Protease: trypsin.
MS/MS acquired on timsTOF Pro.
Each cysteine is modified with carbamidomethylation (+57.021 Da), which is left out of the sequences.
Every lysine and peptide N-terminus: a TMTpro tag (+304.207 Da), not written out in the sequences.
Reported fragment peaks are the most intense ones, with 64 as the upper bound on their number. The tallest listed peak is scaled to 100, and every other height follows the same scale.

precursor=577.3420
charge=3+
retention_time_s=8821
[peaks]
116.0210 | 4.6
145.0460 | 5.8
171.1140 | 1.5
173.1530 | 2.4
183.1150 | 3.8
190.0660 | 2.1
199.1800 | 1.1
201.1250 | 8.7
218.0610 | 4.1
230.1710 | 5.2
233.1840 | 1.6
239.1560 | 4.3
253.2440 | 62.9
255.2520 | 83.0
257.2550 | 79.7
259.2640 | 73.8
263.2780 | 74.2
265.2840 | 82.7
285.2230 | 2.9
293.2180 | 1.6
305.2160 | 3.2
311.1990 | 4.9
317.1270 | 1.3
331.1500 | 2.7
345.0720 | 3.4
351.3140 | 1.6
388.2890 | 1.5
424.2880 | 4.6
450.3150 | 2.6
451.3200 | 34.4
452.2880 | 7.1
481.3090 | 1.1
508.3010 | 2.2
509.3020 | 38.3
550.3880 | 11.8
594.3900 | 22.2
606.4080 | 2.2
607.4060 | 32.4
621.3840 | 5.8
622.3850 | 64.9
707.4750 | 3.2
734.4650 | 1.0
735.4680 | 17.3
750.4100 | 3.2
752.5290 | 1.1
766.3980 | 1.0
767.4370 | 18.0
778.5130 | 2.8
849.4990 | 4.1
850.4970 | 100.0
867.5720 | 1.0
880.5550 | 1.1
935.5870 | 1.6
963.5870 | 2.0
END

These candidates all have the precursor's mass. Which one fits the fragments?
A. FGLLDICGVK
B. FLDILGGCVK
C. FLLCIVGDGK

FGLLDICGVK, option A. The b and y ion matches total 10 for A, 5 for B and 2 for C.

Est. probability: 99%
Explained peaks:
451.32 y1 +K
550.39 y2 +V
607.41 y3 +G
767.44 y4 +C
452.29 b1 +F
509.30 b2 +G
622.39 b3 +L
735.47 b4 +L
850.50 b5 +D
963.59 b6 +I
750.41 y4-NH3
424.29 a1
481.31 a2
594.39 a3
707.48 a4
935.59 a6
317.13 internal CGV
305.22 cleaved tag